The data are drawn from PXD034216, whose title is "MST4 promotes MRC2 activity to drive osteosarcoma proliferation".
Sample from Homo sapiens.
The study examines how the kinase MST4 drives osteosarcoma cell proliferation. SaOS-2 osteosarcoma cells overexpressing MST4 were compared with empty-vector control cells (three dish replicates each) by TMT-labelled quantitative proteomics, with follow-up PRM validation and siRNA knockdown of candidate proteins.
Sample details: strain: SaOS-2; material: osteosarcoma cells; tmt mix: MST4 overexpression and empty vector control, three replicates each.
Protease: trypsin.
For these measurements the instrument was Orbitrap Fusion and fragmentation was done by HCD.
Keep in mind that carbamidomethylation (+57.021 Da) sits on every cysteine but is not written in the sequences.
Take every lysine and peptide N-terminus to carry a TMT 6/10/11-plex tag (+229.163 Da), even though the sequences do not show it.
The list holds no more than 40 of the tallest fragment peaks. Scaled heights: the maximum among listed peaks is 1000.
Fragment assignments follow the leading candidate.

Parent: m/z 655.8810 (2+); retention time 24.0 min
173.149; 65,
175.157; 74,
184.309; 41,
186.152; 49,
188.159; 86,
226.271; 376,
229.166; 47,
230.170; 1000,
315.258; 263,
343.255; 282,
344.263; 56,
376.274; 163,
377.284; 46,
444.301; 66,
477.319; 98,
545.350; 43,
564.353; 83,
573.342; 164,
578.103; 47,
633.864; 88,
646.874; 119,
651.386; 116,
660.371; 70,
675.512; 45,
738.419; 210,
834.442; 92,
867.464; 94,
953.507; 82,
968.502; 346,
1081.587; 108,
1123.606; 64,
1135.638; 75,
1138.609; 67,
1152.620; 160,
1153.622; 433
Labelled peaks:
376.274  y1 +K
477.319  y2 +T
564.353  y3 +S
651.386  y4 +S
738.419  y5 +S
867.464  y6 +E
968.502  y7 +T
343.255  b1 +I
444.301  b2 +T
573.342  b3 +E
660.371  b4 +S
834.442  b6 +SS
315.258  a1
545.350  a3
646.874  precursor-H2O(2+)
230.170  whole tag
Match: ITESSSTK (confident, 99%)
Explained intensity: 62%
Bond coverage: 7 of 7
Organism: Homo sapiens